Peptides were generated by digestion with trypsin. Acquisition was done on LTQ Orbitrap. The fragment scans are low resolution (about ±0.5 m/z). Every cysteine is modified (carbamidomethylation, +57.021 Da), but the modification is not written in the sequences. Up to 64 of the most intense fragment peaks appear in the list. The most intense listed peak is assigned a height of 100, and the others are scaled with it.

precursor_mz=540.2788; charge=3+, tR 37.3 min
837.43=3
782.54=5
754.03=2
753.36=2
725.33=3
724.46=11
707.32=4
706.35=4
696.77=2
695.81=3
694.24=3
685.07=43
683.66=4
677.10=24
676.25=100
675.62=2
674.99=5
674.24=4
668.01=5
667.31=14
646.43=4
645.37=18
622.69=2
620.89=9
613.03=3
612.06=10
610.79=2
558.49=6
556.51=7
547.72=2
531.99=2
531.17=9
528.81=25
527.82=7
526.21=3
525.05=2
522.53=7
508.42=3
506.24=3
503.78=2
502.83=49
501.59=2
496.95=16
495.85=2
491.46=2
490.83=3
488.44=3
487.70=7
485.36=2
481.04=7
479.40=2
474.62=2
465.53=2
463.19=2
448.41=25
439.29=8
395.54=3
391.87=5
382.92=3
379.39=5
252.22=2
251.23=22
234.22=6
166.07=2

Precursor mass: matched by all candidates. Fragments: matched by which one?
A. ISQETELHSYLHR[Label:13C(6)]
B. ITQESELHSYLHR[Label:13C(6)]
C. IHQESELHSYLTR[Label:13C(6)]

The answer is C. Matched ions (b and y): 3 for A, 2 for B and 18 for C.

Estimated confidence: secure
Explained peaks:
y4	558.49
y5	645.37
y6	782.54
y6^2	391.87
y7^2	448.41
y9^2	556.51
y10^2	620.89
y11^2	685.07
y12^3	502.83
b2	251.23
b3	379.39
b4	508.42
b6	724.46
b7	837.43
b9^2	531.17
y7-18^2	439.29
y10-18^2	612.06
y5+i	646.43
b6+i	725.33